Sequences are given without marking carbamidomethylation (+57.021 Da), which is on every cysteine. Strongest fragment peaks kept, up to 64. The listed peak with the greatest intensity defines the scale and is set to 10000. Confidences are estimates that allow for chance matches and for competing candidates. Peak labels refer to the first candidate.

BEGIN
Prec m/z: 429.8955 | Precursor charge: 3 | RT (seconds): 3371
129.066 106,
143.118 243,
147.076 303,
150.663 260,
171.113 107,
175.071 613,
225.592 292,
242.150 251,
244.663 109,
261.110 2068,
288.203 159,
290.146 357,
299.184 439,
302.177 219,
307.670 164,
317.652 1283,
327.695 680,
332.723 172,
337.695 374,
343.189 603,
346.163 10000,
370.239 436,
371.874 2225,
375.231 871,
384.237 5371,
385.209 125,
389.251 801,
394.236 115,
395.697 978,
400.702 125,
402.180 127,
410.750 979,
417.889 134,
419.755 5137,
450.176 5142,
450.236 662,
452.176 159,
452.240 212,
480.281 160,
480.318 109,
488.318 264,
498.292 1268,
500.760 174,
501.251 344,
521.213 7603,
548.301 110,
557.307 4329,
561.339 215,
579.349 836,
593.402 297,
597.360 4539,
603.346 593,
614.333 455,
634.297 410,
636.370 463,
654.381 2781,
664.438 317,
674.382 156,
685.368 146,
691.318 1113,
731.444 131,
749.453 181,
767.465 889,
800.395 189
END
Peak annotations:
mz,ion
346.163,y6^2
521.213,y4
450.176,y3
597.360,b6
557.307,y10^2
654.381,b7
371.874,y10^3
261.110,y4^2
317.652,y5^2
498.292,b5
691.318,y6
395.697,y7^2
767.465,b8
579.349,b6-H2O
175.071,b2
636.370,b7-H2O
634.297,y5
290.146,y2
147.076,a2
593.402,int PLLVGI
225.592,y3^2
242.150,int GIA
143.118,int GI-CO
452.240,y8^2
749.453,b8-H2O
480.281,b5-H2O
402.180,int GIAC
385.209,b4
548.301,y10-H2O^2
480.318,int PLLVG
171.113,int GI
Proposed sequence: SSPLLVGIACDR
Confidence: 0.99
Mods: only the fixed ones; Chemical formula: C54H94N16O18S; Mass error: -0.5 ppm; Matched intensity: 70%; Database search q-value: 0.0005; Neutral mass: 1286.665 Da; Order not shown by the fragments: P3-L4, D11-R12

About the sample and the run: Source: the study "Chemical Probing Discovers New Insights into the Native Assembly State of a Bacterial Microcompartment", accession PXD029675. The sample comes from Salmonella enterica subsp. enterica serovar Typhimurium str. LT2. Recorded for this sample: strain: LT2; treatment: DSSO cross-linker. The enzyme used for digestion was trypsin. Instrument: Orbitrap Fusion Lumos; fragmentation: CID.